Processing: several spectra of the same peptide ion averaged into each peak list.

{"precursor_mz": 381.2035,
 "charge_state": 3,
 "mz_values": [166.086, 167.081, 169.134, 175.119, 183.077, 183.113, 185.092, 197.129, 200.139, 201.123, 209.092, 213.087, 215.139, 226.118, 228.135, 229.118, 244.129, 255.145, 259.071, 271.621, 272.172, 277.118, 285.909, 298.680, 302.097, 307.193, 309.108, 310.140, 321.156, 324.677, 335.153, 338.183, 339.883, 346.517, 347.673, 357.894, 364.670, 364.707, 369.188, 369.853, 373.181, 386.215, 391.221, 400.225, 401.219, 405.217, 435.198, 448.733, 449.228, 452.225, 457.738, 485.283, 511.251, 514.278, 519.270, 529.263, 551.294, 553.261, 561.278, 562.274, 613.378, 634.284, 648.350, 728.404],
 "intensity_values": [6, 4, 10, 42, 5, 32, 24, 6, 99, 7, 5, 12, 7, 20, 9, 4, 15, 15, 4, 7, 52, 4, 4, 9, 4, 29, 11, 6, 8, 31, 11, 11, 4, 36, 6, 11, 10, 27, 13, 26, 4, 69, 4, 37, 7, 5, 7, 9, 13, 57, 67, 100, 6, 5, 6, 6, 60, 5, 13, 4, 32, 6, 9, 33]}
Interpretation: NIDADKVNPR
Posterior probability: 99%
Modified residues: none; Calculated monoisotopic mass: 1140.5887 Da; Bond coverage: 9 of 9; Source protein: Pyruvate dehydrogenase E1 component (aceE, P0AFG8); Species: Escherichia coli
Fragment matches:
485.283: y4
200.139: a2
386.215: y3
457.738: y8 2+
272.172: y2
175.119: y1
400.225: y7 2+
728.404: y6
613.378: y5
307.193: y5 2+
364.707: y6 2+
255.145: y2-NH3
244.129: int. DK
449.228: y8-NH3 2+
369.188: y3-NH3
298.680: y5-NH3 2+
448.733: y8-H2O 2+
228.135: b2
201.123: int. ID-CO
514.278: y9 2+
302.097: int. DAD
391.221: y7-H2O 2+
229.118: int. ID

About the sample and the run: Organism of origin: Escherichia coli. Frag. method: HCD.